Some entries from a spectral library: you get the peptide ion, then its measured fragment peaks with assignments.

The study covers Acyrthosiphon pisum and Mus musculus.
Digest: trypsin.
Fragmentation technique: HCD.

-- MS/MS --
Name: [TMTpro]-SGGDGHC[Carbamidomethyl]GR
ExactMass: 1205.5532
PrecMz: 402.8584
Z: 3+
# Mass,Relative,assignment
110.071,100,immonium H
112.087,8,immonium R-17
115.087,5,
116.071,4,
119.065,7,
120.069,9,
145.060,10,
149.095,4,
158.093,8,y1-17
159.113,6,
167.093,9,internal GH-28
175.119,25,y1
176.038,6,
178.053,8,
178.061,5,
195.088,12,internal GH
205.916,6,
208.926,5,
210.025,29,
216.133,4,
221.934,5,
223.926,21,
230.170,6,
232.141,22,y2
265.119,49,y4^2
269.914,7,
276.111,7,
287.924,8,
293.630,27,y5^2
298.097,4,internal HC[Carbamidomethyl]
304.162,7,
305.215,6,tag ion
328.951,7,
342.138,5,y6-18^2
351.143,16,y6^2
374.236,8,
375.145,11,y3-17
379.654,5,y7^2
385.125,6,
385.200,10,
392.171,91,y3
392.246,16,b1
394.205,5,
396.855,7,precursor-18^3
408.165,6,y8^2
449.268,21,b2
478.295,7,a3
506.289,30,b3
517.275,4,
517.775,5,
524.301,6,
525.787,11,
529.230,24,y4
569.224,4,y5-17
586.252,54,y5
621.316,16,b4
650.342,14,a5
678.338,32,b5
701.279,16,y6
758.300,11,y7
797.310,6,y8-18
815.322,24,y8
884.343,5,
902.354,20,
Match probability: 99%

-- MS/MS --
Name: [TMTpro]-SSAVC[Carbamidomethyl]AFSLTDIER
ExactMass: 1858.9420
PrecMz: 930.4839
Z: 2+
# Mass,Relative,assignment
110.071,21,
120.081,10,immonium F
122.096,7,
136.076,7,
158.092,4,y1-17
175.119,31,y1
178.053,7,
210.025,5,
230.170,13,
246.156,11,
287.135,4,y2-17
296.135,4,
305.215,7,tag ion
348.257,5,
392.247,11,b1
417.246,34,y3
418.298,6,
440.730,4,
451.320,7,
474.219,4,
479.279,6,b2
522.321,4,a3
532.273,4,y4
550.316,13,b3
649.384,16,b4
684.352,4,
695.384,4,
695.885,4,
797.437,5,
800.427,5,
800.763,8,
809.414,8,b5
833.436,7,y7
880.452,12,b6
891.487,6,
891.982,11,
921.472,7,precursor-18^2
961.486,4,
962.488,5,y8-18
980.505,6,y8
1027.520,8,b7
1051.541,7,y9
1061.556,4,
1096.542,4,b8-18
1114.556,7,b8
1122.583,6,
1174.642,6,
1211.573,15,y10
1273.711,4,
1310.641,8,y11
1381.679,7,y12
1443.713,7,b11
1468.709,11,y13
1537.811,4,
1555.741,7,
1630.786,10,
1685.818,9,
1686.811,16,
1698.813,21,
1702.827,18,
1703.829,80,
1704.829,100,
1731.824,5,
1732.825,5,
Match probability: 99%